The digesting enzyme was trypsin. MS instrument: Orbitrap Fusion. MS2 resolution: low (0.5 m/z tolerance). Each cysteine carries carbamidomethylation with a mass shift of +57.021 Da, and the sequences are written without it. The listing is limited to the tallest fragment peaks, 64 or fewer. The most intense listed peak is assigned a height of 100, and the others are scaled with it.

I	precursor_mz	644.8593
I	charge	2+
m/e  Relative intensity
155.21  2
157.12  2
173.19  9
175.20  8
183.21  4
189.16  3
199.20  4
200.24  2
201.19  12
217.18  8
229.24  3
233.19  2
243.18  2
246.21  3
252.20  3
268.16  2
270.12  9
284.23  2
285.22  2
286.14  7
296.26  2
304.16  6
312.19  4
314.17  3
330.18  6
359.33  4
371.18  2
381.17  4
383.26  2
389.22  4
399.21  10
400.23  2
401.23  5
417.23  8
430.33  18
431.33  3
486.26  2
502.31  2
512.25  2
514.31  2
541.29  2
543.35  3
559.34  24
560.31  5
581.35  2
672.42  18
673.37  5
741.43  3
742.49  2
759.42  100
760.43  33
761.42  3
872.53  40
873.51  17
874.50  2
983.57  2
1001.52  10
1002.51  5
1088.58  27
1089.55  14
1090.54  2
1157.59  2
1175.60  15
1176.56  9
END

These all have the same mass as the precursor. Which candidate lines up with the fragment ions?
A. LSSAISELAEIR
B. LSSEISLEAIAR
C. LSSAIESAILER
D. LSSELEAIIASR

Candidate B. Series b and y, matched ions: 9 for A, 13 for B, 10 for C and 9 for D.

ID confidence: secure
Matched peaks:
m/z 175.20: y1
m/z 246.21: y2
m/z 359.33: y3
m/z 430.33: y4
m/z 559.34: y5
m/z 672.42: y6
m/z 759.42: y7
m/z 872.53: y8
m/z 1001.52: y9
m/z 1088.58: y10
m/z 1175.60: y11
m/z 201.19: b2
m/z 417.23: b4
m/z 157.12: y1-H2O
m/z 229.24: y2-NH3
m/z 541.29: y5-H2O
m/z 741.43: y7-H2O
m/z 983.57: y9-H2O
m/z 1157.59: y11-H2O
m/z 183.21: b2-H2O
m/z 270.12: b3-H2O
m/z 399.21: b4-H2O
m/z 512.25: b5-H2O
m/z 173.19: a2
m/z 389.22: a4
m/z 502.31: a5
m/z 431.33: y4 M+1
m/z 560.31: y5 M+1
m/z 673.37: y6 M+1
m/z 760.43: y7 M+1
m/z 873.51: y8 M+1
m/z 1002.51: y9 M+1
m/z 1089.55: y10 M+1
m/z 1176.56: y11 M+1